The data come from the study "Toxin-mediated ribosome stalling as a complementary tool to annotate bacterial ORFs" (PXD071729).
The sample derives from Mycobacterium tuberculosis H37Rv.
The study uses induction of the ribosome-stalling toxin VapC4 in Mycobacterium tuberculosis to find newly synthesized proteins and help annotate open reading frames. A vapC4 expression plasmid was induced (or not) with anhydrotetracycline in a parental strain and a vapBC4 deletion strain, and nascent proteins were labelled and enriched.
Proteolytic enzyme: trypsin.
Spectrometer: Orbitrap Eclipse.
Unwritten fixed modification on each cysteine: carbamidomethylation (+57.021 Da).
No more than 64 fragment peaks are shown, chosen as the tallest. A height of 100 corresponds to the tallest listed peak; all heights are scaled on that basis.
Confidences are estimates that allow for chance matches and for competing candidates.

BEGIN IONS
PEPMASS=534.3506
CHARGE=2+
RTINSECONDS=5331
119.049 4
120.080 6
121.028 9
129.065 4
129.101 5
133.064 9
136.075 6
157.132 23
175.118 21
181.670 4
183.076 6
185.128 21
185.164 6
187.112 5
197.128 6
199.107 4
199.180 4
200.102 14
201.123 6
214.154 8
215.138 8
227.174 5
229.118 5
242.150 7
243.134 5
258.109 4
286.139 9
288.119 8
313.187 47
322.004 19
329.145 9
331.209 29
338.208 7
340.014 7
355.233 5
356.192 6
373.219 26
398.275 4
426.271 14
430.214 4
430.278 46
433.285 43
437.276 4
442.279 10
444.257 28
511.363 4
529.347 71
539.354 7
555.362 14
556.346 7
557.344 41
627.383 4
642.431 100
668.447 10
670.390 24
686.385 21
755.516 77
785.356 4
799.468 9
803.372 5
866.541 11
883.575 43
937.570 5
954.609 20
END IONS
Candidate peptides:
1. LAQLLVVGVR (99%)
Molecular formula: C49H90N14O12 | Calculated monoisotopic mass: 1066.6863 Da | Mass error: +0.4 ppm | Cleavages seen: 8 of 9 | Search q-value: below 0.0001 | Source protein: Beta-hexosaminidase LpqI (lpqI, L7N6B0) | Observed mass: 1066.687 Da
Peaks accounted for: y6 (642.431), y7 (755.516), y5 (529.347), b3 (313.187), y4 (430.278), y8 (883.575), y3 (331.209), a2 (157.132), b2 (185.128), y1 (175.118), y9 (954.609), b4 (426.271), y8-NH3 (866.541), int QL-CO (214.154), int QL (242.150), b5 (539.354), int QLL (355.233), int LL (227.174), a4 (398.275), int LL-CO (199.180), a5 (511.363)
Likely also present: AQEIMTELEIAPTR, 3+, precursor 534.61. Ions: b2 (200.102), b3 (329.145), y3 (373.219), y4 (444.257), y5 (557.344), y6 (686.385), y7 (799.468)